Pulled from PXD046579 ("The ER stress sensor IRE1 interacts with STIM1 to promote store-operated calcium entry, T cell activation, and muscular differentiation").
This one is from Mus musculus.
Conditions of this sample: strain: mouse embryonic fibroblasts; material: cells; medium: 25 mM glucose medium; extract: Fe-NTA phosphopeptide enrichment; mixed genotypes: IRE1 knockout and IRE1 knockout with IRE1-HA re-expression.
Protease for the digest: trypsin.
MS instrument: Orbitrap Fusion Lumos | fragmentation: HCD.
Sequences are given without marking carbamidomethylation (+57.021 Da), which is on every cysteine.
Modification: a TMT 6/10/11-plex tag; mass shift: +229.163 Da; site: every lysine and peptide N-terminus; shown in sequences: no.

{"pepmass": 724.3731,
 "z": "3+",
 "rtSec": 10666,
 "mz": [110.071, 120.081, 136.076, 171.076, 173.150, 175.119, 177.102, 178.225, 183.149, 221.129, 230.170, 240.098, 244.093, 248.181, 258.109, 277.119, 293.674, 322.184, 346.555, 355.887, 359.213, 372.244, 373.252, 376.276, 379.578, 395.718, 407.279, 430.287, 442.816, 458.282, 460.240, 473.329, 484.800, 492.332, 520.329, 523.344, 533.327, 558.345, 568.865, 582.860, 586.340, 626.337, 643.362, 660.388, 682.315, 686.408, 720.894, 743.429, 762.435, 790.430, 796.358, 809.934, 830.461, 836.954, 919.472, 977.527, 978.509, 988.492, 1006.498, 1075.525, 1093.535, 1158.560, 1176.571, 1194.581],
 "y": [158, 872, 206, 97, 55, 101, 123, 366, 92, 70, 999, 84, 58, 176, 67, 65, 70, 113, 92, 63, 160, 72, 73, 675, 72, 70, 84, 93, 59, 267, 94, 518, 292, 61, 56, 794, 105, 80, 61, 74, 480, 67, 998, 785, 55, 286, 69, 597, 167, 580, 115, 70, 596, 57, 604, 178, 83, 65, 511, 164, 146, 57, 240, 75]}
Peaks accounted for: y1 +K at 376.28 | y2 +F at 523.34 | y3 +Y at 686.41 | y4 +G at 743.43 | y5 +S at 830.46 | y6 +F at 977.53 | b1 +E at 359.21 | b2 +V at 458.28 | b3 +Q at 586.34 | b4 +G at 643.36 | b5 +F at 790.43 | b6 +E at 919.47 | b7 +S at 1006.50 | b8 +S at 1093.54 | b9 +T at 1194.58 | b4-NH3 at 626.34 | b7-H2O at 988.49 | b8-H2O at 1075.53 | b9-H2O at 1176.57 | a2 at 430.29 | a3 at 558.35 | a5 at 762.44 | a7 at 978.51 | internal FE at 277.12 | imm F at 120.08 | imm Y at 136.08 | cleaved tag at 230.17
Best hit: EVQGFESSTFSGYFK, probability 0.99
Molecular formula: C95[13C]8H149N19[15N]2O30
Backbone bonds with an ion: 14 of 14
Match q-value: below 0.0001
Taxon: Mus musculus